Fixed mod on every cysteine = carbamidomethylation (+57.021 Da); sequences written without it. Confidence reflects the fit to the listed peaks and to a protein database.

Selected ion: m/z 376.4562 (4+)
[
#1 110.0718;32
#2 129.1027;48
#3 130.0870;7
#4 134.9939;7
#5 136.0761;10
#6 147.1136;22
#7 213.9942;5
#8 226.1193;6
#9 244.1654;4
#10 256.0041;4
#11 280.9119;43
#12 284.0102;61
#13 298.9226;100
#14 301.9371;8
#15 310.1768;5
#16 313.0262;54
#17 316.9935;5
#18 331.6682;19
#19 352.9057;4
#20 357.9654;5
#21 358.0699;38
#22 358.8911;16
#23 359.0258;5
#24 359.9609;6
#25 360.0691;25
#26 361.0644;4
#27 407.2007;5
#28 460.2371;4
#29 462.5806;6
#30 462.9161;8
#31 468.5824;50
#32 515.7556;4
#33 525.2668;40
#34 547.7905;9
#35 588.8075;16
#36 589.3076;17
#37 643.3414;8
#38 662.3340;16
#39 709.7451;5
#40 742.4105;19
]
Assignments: y13 3+ (468.58), a2 (129.10), y4 (525.27), H immonium (110.07), y1 (147.11), y5 2+ (331.67), b8 (742.41), y10 2+ isotope (589.31), y5 (662.33), y10 2+ (588.81), Y immonium (136.08), y1-NH3 (130.09), y2 (310.18), y9-H2O 2+ (515.76), y8 2+ (460.24)
Likeliest peptide: VGGLKESAVHSQYK [99%]
Modified residues: none | Molecular formula: C66H107N19O21 | Theoretical neutral mass: 1501.7889 Da | Error: +4.5 ppm | Intensity explained: 41% | Bonds covered: 8 of 13 | Observed mass: 1501.796 Da

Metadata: The material is from Homo sapiens. Protease for the digest: trypsin. These are HCD spectra.